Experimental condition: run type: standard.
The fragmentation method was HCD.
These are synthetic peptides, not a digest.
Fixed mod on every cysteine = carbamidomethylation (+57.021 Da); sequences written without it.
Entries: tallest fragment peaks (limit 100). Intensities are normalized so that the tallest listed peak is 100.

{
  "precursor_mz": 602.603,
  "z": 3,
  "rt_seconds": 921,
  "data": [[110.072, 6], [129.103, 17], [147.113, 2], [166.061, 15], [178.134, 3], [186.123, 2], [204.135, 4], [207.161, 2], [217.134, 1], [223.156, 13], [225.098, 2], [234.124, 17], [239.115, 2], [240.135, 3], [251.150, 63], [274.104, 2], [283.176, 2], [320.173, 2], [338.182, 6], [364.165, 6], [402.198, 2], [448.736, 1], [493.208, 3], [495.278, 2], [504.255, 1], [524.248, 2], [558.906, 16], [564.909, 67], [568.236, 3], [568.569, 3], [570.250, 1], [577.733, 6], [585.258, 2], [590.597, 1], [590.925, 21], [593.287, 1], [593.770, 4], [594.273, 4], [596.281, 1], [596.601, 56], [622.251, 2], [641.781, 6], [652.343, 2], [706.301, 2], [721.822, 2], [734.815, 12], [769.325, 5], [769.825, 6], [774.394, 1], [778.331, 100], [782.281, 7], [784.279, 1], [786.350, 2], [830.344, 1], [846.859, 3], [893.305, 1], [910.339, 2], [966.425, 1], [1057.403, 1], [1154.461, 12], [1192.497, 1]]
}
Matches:
1. LHSGEKPFQCEECGK, very strong
Molecular formula: C75H116N22O26S2
Calculated mass: 1804.7873 Da
Order not fixed by the main ion series: none
Fragment matches:
147.113 y1
204.135 y2
364.165 y3
493.208 y4
622.251 y5
782.281 y6
910.339 y7
1057.403 y8
1154.461 y9
577.733 y9++
641.781 y10++
706.301 y11++
734.815 y12++
778.331 y13++
846.859 y14++
564.909 y14+++
251.150 b2
338.182 b3
524.248 b5
652.343 b6
448.736 b8++
721.822 b12++
830.344 b14++
129.103 y1-H2O
186.123 y2-H2O
893.305 y7-NH3
769.325 y13-H2O++
320.173 b3-H2O
504.255 b9-NH3++
223.156 a2
596.601 precursor-H2O+++
225.098 HS internal
274.104 SGE internal
402.198 SGEK internal
110.072 immonium H
769.825 y13-H2O++ isotope